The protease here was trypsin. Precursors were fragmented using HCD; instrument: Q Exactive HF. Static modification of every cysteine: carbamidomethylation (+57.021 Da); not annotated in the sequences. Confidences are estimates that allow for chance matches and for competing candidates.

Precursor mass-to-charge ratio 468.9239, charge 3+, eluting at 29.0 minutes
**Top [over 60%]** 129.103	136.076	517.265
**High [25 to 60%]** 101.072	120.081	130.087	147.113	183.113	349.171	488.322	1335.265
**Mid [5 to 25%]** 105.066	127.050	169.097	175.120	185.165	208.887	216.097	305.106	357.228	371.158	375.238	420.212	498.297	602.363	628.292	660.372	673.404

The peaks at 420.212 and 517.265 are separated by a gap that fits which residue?
Delta = 97.053; match: proline (P) (residue mass 97.053).

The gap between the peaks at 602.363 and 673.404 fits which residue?
It works out to 71.041, which fits alanine (A) (residue mass 71.037).

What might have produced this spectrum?
KFVINASQPASDK (firm)

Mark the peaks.
517.265 y5 | 129.103 y1-18 | 147.113 y1 | 349.171 y3 | 120.081 imm F | 130.087 y1-17 | 101.072 imm Q | 488.322 b4 | 420.212 y4 | 371.158 internal-PASD | 673.404 b6 | 357.228 b3-18 | 169.097 internal-PA | 628.292 y6-17 | 375.238 b3 | 216.097 internal-SQ | 602.363 b5

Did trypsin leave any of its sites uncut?
1; cleavage was missed after K1.

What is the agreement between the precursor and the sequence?
The theoretical value, m/z 468.9209, yields a relative error of +6.4 ppm.

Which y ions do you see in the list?
y1, y3, y4 and y5.